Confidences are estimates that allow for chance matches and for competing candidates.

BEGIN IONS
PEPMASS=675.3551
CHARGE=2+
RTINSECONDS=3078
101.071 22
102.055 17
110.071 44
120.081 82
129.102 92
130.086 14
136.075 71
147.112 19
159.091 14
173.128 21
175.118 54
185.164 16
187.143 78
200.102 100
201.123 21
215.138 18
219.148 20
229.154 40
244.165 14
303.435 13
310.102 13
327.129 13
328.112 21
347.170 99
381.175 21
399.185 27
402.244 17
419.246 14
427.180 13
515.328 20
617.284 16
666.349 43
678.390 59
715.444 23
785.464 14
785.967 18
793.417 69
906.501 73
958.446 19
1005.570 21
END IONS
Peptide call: QDTVIDGSFIVR
Chance of being right: 45%
Alternative assignments: QDTVLDGSFIVR (prob. 45%)
I/L variants: identical fragment masses.
Fragment ions under the best match: 101.071 = a1, 120.081 = F immonium, 175.118 = y1, 327.129 = b3-H2O, 328.112 = b3-NH3, 427.180 = b4-NH3, 666.349 = prec-H2O²⁺, 678.390 = y6, 793.417 = y7, 906.501 = y8, 1005.570 = y9

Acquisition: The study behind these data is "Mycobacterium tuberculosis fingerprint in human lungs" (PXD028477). The study covers Homo sapiens and Mycobacterium tuberculosis H37Rv. Experimental condition: material: exhaled breath condensate; extract: total protein, trypsin digest. The digesting enzyme was trypsin. For these measurements the instrument was Q Exactive HF-X.